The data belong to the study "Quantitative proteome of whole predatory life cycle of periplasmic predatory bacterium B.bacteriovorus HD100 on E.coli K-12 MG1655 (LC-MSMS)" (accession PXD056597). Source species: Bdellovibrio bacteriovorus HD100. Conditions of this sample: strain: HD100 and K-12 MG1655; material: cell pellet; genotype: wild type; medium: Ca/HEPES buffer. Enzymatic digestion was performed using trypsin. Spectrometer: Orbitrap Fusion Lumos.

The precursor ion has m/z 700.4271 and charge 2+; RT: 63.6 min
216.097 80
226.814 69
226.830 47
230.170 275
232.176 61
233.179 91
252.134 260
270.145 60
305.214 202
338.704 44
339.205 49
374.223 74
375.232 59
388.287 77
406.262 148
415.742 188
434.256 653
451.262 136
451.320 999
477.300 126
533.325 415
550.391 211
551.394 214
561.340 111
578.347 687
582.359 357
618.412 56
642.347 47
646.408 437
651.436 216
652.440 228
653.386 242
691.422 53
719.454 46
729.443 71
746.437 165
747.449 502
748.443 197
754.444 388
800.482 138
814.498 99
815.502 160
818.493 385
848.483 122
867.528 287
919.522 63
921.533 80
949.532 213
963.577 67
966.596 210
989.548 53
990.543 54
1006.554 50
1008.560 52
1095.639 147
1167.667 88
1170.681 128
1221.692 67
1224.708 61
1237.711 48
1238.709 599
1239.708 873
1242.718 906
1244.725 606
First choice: [TMTpro]-EVLTAMK[TMTpro], very strong
Calculated monoisotopic mass: 1398.8402 Da | Precursor mass error: -0.4 ppm | Explained intensity: 40% | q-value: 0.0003 | Protein's organism: Bdellovibrio bacteriovorus | Measured neutral mass: 1398.840 Da | Order not shown by the fragments: none
Fragment ions: 305.214 -> whole tag, 406.262 -> a1+, 434.256 -> b1+, 451.320 -> y1+, 533.325 -> b2+, 582.359 -> y2+, 618.412 -> a3+, 646.408 -> b3+, 691.422 -> parent-H2O++, 729.443 -> b4-H2O+, 747.449 -> b4+, 754.444 -> y4+, 800.482 -> b5-H2O+, 818.493 -> b5+, 867.528 -> y5+, 921.533 -> a6+, 949.532 -> b6+, 966.596 -> y6+